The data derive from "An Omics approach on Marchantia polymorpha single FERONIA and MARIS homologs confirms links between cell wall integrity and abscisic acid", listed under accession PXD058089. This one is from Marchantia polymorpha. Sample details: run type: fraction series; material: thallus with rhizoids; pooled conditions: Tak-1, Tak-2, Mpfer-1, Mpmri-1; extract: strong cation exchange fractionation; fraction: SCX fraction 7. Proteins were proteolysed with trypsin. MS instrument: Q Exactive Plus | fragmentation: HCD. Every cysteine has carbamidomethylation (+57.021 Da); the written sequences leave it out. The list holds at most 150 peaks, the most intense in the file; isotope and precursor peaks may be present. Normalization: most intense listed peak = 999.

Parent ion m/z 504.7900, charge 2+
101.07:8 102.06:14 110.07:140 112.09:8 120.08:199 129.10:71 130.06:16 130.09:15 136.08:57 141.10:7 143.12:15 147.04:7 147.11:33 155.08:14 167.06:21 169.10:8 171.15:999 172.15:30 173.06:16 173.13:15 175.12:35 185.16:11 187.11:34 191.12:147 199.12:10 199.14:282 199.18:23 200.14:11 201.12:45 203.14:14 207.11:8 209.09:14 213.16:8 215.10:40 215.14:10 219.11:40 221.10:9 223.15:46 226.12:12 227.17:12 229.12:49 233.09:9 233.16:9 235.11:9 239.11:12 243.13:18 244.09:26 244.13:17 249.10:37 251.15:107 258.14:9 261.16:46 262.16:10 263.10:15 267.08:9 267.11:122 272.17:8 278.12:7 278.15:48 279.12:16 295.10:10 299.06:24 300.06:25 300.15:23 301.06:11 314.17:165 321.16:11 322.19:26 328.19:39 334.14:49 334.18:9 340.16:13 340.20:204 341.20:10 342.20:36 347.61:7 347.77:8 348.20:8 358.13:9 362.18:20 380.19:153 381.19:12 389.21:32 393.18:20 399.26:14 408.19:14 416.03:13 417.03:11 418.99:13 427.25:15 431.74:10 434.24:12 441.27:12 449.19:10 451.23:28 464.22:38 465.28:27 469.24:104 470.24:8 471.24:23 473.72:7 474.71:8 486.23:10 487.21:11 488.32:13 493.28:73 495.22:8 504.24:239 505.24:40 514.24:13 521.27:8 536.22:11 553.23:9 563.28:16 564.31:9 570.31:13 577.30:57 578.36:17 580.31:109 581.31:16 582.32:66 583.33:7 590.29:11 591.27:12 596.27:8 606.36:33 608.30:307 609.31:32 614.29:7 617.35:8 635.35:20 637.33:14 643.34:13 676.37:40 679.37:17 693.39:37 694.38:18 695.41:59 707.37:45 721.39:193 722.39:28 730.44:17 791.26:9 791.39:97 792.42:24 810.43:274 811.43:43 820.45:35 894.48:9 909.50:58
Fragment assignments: y2 +IA = 203.14, y3 +H = 340.20, y4 +E = 469.24, y5 +I = 582.32, y6 +L = 695.41, y7 +D = 810.43, y8 +V = 909.50, b2 +VV = 199.14, b3 +D = 314.17, b4 +L = 427.25, y3-H2O = 322.19, y4-H2O = 451.23, y4-H2O^2 = 226.12, y5-H2O = 564.31, y7-H2O = 792.42, a2 = 171.15, a4 = 399.26, internal-VD-CO = 187.11, internal-LI-CO = 199.18, internal-DL-CO = 201.12, internal-VD = 215.10, internal-IE-CO = 215.14, internal-HI-CO = 223.15, internal-LI = 227.17, internal-DL = 229.12, internal-EH-CO = 239.11, internal-IE = 243.13, internal-EH-H2O = 249.10, internal-HI = 251.15, internal-EH = 267.11, internal-VDL = 328.19, internal-DLI = 342.20, internal-IEH-H2O = 362.18, internal-IEH = 380.19, internal-VDLI = 441.27, internal-DLIE = 471.24, internal-LIEH = 493.28, imm E = 102.06, imm H = 110.07, a2 iso1 = 172.15, y3 iso1 = 341.20, internal-IEH iso1 = 381.19, y4 iso1 = 470.24, y5 iso1 = 583.33, y7 iso1 = 811.43
Peptide: VVDLIEHIA (secure, 99%)
PTMs: none | Molecular formula: C46H77N11O14 | Calculated monoisotopic mass: 1007.5651 Da | Precursor error: +0.3 ppm | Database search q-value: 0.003 | Termini: one end was not made by the enzyme | Order taken from the database: I8-A9